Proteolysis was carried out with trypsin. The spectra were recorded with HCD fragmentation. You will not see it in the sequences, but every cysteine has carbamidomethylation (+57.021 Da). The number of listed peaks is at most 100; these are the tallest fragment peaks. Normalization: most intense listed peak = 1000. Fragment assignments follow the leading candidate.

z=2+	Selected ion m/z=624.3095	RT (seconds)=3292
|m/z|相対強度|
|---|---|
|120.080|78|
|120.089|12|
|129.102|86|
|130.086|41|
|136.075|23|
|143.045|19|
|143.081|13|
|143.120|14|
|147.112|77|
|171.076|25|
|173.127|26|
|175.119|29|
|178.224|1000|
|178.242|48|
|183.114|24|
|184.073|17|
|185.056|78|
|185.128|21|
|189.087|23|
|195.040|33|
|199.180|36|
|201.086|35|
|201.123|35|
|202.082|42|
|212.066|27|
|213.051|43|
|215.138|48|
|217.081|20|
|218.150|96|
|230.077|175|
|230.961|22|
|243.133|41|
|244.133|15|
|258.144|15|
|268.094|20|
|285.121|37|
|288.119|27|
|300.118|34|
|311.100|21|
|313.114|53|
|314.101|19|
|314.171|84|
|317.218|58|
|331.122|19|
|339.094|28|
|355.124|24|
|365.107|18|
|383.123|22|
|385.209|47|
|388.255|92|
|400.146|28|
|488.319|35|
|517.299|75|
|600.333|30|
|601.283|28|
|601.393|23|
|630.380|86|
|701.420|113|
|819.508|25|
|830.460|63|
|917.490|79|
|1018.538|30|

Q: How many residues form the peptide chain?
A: A total of 12 residues.

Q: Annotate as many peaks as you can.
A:
y1 +K	147.112
y2 +A	218.150
y3 +V	317.218
y4 +A	388.255
y5 +E	517.299
y6 +L	630.380
y7 +A	701.420
y8 +E	830.460
y9 +S	917.490
y10 +T	1018.538
b2 +DN	230.077
b3 +T	331.122
y1-18	129.102
y1-17	130.086
y2-17	201.123
b2-18	212.066
b2-17	213.051
b3-18	313.114
b3-17	314.101
b4-18	400.146
a2	202.082
int(SEA)	288.119
int(EAL)	314.171
int(ALEA)	385.209

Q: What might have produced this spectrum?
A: DNTSEALEAVAK
Estimated confidence: firm
Other possibilities: -

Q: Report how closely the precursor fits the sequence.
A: theoretical_mz=624.3093; error=+0.3 ppm.